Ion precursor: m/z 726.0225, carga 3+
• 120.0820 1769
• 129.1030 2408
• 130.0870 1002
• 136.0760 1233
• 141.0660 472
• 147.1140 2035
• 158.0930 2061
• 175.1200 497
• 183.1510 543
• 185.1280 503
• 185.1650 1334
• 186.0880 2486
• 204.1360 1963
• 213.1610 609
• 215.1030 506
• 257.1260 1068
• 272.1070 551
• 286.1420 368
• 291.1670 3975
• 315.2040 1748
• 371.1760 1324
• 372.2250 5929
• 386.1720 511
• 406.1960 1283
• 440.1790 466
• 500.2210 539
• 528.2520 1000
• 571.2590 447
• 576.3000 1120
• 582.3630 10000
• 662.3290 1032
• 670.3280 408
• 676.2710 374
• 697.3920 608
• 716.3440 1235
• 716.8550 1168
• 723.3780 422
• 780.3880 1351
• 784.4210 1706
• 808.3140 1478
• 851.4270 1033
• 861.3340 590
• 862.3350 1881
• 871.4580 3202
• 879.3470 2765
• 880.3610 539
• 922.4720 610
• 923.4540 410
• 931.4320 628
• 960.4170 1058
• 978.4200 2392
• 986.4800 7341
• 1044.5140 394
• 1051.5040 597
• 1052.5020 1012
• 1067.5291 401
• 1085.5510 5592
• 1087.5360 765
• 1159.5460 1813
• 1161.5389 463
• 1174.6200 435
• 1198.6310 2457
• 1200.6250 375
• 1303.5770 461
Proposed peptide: NAAEGSYDAVIVDSSDPIGPAK
ID confidence: very strong, 99%
Formula: C93H146N24O36 | Calculated monoisotopic mass: 2175.0332 Da | Mass error: +5.7 ppm | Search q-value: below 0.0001 | Residues whose order the peaks leave open: N1-A2, G5-D8, P17-I18, P20-A21
What each peak is:
• 120.0820 1769 = ?
• 129.1030 2408 = y1-H2O
• 130.0870 1002 = y1-NH3
• 136.0760 1233 = immonium Y
• 141.0660 472 = ?
• 147.1140 2035 = y1
• 158.0930 2061 = a2
• 175.1200 497 = ?
• 183.1510 543 = ?
• 185.1280 503 = ?
• 185.1650 1334 = VI-CO internal
• 186.0880 2486 = b2
• 204.1360 1963 = ?
• 213.1610 609 = VI internal
• 215.1030 506 = VD internal
• 257.1260 1068 = b3
• 272.1070 551 = ?
• 286.1420 368 = DAV internal
• 291.1670 3975 = ?
• 315.2040 1748 = y3
• 371.1760 1324 = ?
• 372.2250 5929 = y4
• 386.1720 511 = b4
• 406.1960 1283 = ?
• 440.1790 466 = ?
• 500.2210 539 = ?
• 528.2520 1000 = ?
• 571.2590 447 = ?
• 576.3000 1120 = ?
• 582.3630 10000 = y6
• 662.3290 1032 = ?
• 670.3280 408 = ?
• 676.2710 374 = ?
• 697.3920 608 = y7
• 716.3440 1235 = ?
• 716.8550 1168 = ?
• 723.3780 422 = ?
• 780.3880 1351 = ?
• 784.4210 1706 = y8
• 808.3140 1478 = b8
• 851.4270 1033 = ?
• 861.3340 590 = b9-H2O
• 862.3350 1881 = b9-NH3
• 871.4580 3202 = y9
• 879.3470 2765 = b9
• 880.3610 539 = ?
• 922.4720 610 = ?
• 923.4540 410 = ?
• 931.4320 628 = ?
• 960.4170 1058 = b10-H2O
• 978.4200 2392 = b10
• 986.4800 7341 = y10
• 1044.5140 394 = ?
• 1051.5040 597 = ?
• 1052.5020 1012 = ?
• 1067.5291 401 = y11-H2O
• 1085.5510 5592 = y11
• 1087.5360 765 = ?
• 1159.5460 1813 = ?
• 1161.5389 463 = ?
• 1174.6200 435 = ?
• 1198.6310 2457 = y12
• 1200.6250 375 = ?
• 1303.5770 461 = ?

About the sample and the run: The sample was taken from Arabidopsis thaliana. Cleavage enzyme: trypsin. The mass spectrometer was Q Exactive.